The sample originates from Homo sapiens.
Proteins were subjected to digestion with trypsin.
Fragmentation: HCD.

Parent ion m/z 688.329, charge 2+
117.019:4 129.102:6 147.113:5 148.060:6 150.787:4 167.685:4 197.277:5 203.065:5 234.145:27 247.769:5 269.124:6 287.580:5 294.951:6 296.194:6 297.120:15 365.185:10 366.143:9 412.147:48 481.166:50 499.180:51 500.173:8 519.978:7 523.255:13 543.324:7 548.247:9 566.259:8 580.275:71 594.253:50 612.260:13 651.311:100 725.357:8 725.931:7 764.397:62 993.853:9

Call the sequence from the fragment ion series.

The 2+ precursor ion, m/z 688.329, has neutral mass 1374.643 Da.

y series, read from the C-terminus, beginning at water plus a proton (19.018):
y1 147.113: +128.095 = K
y2 234.145: +87.032 = S
y3 365.185: +131.040 = M
y5 523.255: +158.070 = maybe A + S, or G + T; order not shown
y6 580.275: +57.020 = G
y7 651.311: +71.036 = A
y8 764.397: +113.086 = L/I
End of the y ladder to MH+: 611.25 = residues left unassigned

The b-ion series, read from the N-terminus, with a start of 1.007 (one proton):
b 297.120: +296.113 = residues left unassigned
b 412.147: +115.027 = D
b 499.180: +87.033 = S
b 612.260: +113.080 = L/I
b 725.357: +113.097 = L/I

From these steps alone: [296.113 Da]DSLLAG[158.070 Da]MSK. I and L are not distinguished.

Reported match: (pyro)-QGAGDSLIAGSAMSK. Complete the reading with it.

296.113 = (pyro)-QGAG (calculated 296.112)
158.070 = SA (calculated 158.069)
The peptide's calculated mass is 1374.645 Da.

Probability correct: 99%
Peak annotations: y1-H2O+ at 129.102 | y1+ at 147.113 | internal DS at 203.065 | y2+ at 234.145 | a4+ at 269.124 | b4+ at 297.120 | y3+ at 365.185 | b5+ at 412.147 | b6-H2O+ at 481.166 | b6+ at 499.180 | y5+ at 523.255 | y6+ at 580.275 | b7-H2O+ at 594.253 | b7+ at 612.260 | y7+ at 651.311 | b8+ at 725.357 | y8+ at 764.397